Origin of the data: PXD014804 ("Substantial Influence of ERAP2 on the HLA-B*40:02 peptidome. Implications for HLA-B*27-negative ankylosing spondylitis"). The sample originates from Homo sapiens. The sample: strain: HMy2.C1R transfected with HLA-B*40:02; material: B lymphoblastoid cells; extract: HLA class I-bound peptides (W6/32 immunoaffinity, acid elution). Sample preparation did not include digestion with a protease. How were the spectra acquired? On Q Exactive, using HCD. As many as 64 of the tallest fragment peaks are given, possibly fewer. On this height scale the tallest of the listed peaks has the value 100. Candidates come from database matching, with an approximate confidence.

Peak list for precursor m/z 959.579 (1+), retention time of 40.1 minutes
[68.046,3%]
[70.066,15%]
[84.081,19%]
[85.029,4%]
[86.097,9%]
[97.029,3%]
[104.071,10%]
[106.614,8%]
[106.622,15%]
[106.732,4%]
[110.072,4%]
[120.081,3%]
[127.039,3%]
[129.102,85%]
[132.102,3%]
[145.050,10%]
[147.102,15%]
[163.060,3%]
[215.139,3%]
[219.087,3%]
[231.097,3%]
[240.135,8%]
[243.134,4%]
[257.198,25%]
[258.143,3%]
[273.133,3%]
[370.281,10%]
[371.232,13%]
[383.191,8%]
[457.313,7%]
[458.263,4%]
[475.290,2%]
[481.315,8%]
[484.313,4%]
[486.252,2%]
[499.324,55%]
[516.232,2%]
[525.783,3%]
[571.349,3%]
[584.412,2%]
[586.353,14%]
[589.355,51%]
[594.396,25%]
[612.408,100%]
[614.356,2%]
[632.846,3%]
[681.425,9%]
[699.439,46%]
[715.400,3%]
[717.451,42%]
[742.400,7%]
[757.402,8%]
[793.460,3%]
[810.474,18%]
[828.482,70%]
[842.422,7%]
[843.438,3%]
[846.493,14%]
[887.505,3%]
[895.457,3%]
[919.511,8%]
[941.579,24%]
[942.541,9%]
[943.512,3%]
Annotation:
132.10 y1
589.36 y5
717.45 y6
846.49 y7
243.13 b2
371.23 b3
499.32 b4
612.41 b5
699.44 b6
828.48 b7
571.35 y5-H2O
481.32 b4-H2O
594.40 b5-H2O
681.43 b6-H2O
810.47 b7-H2O
215.14 a2
584.41 a5
240.14 int(EK-H2O)
257.20 int(KK)
258.14 int(EK)
370.28 int(KKL)
457.31 int(KKLS)
458.26 int(KLSE)
84.08 imm(K-NH3)
86.10 imm(L/I)
Interpretation: LEKKLSEL - low or IEKLKSEL - very low or LEKKLSEI - very low
Observed mass: 958.572 Da